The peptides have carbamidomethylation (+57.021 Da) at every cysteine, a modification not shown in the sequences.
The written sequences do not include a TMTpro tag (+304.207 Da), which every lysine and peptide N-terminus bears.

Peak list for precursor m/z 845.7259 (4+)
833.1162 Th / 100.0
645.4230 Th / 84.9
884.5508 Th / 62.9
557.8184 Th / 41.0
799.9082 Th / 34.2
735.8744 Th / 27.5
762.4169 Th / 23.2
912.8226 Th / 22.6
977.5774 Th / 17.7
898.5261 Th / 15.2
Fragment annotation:
- 557.82: b(7)++
- 645.42: y(3)
- 735.87: b(9)++
- 799.91: b(10)++
- 884.55: y(6)
- 898.53: internal PVGKPD
- 977.58: b(6)
Hits:
- FLIGNQHIY(ph)QPVGKPDPAAPPK (confidence 90%)
Modifications: phosphorylation on Y9
Formula: C136[13C]21H247N32[15N]6O41P
Theoretical neutral mass: 3378.8675 Da
Precursor mass error: +2.1 ppm
Bond coverage: 6 of 21
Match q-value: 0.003
Protein: Isoform 2 of Focal adhesion kinase 1 (PTK2, Q05397-2)
Residues: 680-701
Species: Homo sapiens
Observed mass: 3378.874 Da
Order not fixed by the main ion series: F1-Q6, I8-Y9, P11-D16, P17-A19, P20-K22

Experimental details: Source organism: Homo sapiens. Recorded for this sample: strain: Cuto28 (ROS1 fusion lung adenocarcinoma cell line); material: cells. Proteins were subjected to digestion with trypsin. The instrument in this experiment was Q Exactive.